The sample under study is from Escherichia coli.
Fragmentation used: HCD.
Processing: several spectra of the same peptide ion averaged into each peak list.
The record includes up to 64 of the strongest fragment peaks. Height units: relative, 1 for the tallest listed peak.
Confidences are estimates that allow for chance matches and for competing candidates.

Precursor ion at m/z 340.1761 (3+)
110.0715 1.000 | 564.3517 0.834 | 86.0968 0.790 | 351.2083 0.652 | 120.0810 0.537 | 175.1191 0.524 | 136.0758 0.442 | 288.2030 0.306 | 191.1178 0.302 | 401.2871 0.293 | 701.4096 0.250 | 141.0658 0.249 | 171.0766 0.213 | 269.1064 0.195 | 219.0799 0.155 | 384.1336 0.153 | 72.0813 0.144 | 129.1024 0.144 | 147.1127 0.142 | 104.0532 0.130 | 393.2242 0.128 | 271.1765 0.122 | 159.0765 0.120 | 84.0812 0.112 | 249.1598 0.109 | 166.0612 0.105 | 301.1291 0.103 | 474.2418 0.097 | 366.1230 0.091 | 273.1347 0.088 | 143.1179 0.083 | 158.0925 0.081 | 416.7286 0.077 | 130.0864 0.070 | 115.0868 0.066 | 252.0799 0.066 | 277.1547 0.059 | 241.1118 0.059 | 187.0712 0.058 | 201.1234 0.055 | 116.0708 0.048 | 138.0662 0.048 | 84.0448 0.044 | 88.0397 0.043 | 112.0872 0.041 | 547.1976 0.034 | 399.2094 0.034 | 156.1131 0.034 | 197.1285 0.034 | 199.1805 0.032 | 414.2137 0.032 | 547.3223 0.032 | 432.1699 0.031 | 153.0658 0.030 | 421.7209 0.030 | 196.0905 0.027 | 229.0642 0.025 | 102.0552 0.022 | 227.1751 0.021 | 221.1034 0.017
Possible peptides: {"ADMHYIIR": 0.99}
Modified residues: none | Molecular formula: C45H71N13O12S | Intensity explained: 69% | Bond coverage: 7 of 7 | Species: Escherichia coli | Order not fixed by the main ion series: none
Peak labels: 110.07 (immonium H), 564.35 (y4), 86.10 (immonium L/I), 351.21 (y5(2+)), 175.12 (y1), 136.08 (immonium Y), 288.20 (y2), 401.29 (y3), 701.41 (y5), 269.11 (MH internal), 384.13 (DMH internal), 104.05 (immonium M), 271.18 (y2-NH3), 159.08 (a2), 249.16 (YI-CO internal), 301.13 (HY internal), 474.24 (y7(2+)), 273.13 (HY-CO internal), 158.09 (y1-NH3), 416.73 (y6(2+)), 277.15 (YI internal), 241.11 (MH-CO internal), 187.07 (b2), 88.04 (immonium D), 112.09 (immonium R-NH3), 547.20 (DMHY internal), 199.18 (II-CO internal), 414.21 (HYI internal), 547.32 (y4-NH3), 432.17 (MHY internal), 227.18 (II internal)